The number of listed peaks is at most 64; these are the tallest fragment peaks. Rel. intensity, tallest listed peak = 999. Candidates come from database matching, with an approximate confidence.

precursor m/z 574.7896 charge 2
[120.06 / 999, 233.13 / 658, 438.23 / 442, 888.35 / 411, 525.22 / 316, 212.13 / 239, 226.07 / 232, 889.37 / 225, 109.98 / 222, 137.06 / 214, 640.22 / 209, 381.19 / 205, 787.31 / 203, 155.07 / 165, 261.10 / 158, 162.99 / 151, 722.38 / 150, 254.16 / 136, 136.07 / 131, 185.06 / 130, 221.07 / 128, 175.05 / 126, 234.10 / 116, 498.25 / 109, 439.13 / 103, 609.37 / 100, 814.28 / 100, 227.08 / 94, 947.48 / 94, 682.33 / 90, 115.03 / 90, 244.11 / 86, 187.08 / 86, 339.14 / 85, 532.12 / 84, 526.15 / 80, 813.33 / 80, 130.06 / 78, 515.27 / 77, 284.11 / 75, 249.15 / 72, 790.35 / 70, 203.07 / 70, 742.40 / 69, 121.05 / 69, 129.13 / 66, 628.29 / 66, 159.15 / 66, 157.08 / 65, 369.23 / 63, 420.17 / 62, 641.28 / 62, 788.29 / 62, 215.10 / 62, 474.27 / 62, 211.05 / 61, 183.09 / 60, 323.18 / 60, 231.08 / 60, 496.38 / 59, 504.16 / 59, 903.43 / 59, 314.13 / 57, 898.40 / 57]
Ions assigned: 155.07 [y1], 212.13 [y2], 438.23 [y4], 525.22 [y5], 640.22 [y6], 787.31 [y7], 888.35 [y8], 261.10 [b2], 137.06 [y1-H2O], 323.18 [y3-H2O], 420.17 [y4-H2O], 244.11 [b2-NH3], 790.35 [b7-H2O], 233.13 [a2], 439.13 [y4 13C], 526.15 [y5 13C], 641.28 [y6 13C], 788.29 [y7 13C], 889.37 [y8 13C]
Possible peptides:
#1 FLTFDSPEGK[Label:13C(6)15N(2)] (confidence 99%)
Molecular formula: C47[13C]6H77N9[15N]2O17
Theoretical neutral mass: 1147.5641 Da
Precursor mass error: +0.5 ppm
Explained intensity: 43%
Bond coverage: 7 of 9
Protein's organism: Homo sapiens
Order not shown by the fragments: F1-L2, P7-E8

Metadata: The sample was prepared from Homo sapiens. Mass spectrometer: Orbitrap Fusion. Fragment masses are of low resolution, good to about 0.5 m/z.